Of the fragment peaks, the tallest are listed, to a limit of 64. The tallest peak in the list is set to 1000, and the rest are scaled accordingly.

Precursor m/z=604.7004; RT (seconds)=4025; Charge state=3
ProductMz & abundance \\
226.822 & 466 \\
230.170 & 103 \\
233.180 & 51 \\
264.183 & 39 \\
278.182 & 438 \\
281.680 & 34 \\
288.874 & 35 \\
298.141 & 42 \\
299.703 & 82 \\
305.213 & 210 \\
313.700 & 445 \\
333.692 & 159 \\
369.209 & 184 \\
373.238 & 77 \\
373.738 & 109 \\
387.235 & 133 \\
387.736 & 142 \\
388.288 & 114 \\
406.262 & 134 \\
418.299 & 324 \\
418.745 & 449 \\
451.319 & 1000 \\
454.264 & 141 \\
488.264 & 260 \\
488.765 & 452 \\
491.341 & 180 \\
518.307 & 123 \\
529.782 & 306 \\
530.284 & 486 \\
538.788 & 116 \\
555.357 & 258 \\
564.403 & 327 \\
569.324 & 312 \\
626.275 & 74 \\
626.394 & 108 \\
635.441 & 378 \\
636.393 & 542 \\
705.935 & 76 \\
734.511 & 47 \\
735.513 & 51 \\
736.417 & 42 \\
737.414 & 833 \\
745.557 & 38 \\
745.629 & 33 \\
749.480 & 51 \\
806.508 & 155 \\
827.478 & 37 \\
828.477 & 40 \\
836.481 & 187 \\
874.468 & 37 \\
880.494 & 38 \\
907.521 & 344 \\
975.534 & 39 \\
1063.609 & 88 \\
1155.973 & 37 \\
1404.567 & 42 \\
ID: [TMTpro]-TYPAVAVGIGQK[TMTpro]
Assignment confidence: 50%
Other possibilities: [TMTpro]-TYPAVAVGLGQK[TMTpro], 50%
Neutral mass: 1811.079 Da
Peaks accounted for, taking the likeliest candidate: 281.680 y2-NH3^2 | 305.213 intact tag | 406.262 b1 | 451.319 y1 | 569.324 b2 | 636.393 y3 | 737.414 b4 | 749.480 y4 | 806.508 y5 | 836.481 b5 | 907.521 b6 | 1063.609 b8

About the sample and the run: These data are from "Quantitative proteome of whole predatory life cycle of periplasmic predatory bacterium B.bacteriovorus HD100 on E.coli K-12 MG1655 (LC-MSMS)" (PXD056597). The sample was obtained from Bdellovibrio bacteriovorus HD100. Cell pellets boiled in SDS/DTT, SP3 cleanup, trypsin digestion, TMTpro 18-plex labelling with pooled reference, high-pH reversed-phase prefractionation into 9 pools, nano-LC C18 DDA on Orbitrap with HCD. Digestion protease: trypsin. Spectra from Orbitrap Fusion Lumos.